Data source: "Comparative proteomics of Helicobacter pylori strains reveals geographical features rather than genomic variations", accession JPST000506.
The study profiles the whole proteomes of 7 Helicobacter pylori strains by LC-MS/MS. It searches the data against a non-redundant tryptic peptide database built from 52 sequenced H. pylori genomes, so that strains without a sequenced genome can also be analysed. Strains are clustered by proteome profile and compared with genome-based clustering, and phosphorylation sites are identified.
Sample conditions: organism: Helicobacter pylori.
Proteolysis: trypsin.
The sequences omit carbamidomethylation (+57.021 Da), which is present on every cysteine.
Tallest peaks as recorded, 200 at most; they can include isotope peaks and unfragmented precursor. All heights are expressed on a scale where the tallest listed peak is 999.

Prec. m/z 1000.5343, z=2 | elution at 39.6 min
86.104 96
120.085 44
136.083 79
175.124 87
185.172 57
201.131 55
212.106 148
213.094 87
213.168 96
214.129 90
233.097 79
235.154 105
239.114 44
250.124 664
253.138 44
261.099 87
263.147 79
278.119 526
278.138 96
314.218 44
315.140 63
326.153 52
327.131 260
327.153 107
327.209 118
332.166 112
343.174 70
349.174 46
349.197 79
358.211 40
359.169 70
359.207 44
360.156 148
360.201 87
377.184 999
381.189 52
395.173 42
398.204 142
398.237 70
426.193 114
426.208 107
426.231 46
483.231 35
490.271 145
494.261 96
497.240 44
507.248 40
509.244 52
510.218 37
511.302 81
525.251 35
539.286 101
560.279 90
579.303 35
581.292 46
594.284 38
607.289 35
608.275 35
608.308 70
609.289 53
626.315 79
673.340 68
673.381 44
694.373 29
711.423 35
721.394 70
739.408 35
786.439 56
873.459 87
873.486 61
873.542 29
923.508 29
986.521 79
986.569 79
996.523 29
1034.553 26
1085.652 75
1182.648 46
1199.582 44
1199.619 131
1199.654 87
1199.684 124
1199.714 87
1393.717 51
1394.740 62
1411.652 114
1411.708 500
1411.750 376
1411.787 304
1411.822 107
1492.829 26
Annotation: 360.201 -> y3 +NAR | 560.279 -> y5 +AE | 786.439 -> y7 +LL | 873.486 -> y8 +S | 986.569 -> y9 +I | 1085.652 -> y10 +V | 1199.684 -> y11 +N | 1411.750 -> y13 +PD | 278.119 -> b2 +NY | 377.184 -> b3 +V | 490.271 -> b4 +L | 343.174 -> y3-NH3 | 1182.648 -> y11-NH3 | 1394.740 -> y13-NH3 | 1492.829 -> y14-H2O | 359.169 -> b3-H2O | 360.156 -> b3-NH3 | 996.523 -> b9-H2O | 250.124 -> a2 | 327.131 -> internal PDN | 539.286 -> internal PDNVI | 626.315 -> internal PDNVIS
Sequence: NYVLVPDNVISLLAENAR
Chance of being right: 0.99
Mods: none
Elemental formula: C89H146N24O28
Precursor error: -9.9 ppm
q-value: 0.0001
Species: Helicobacter pylori
Observed mass: 1999.054 Da
Order not fixed by the main ion series: N1-Y2, P6-D7, A14-E15, N16-R18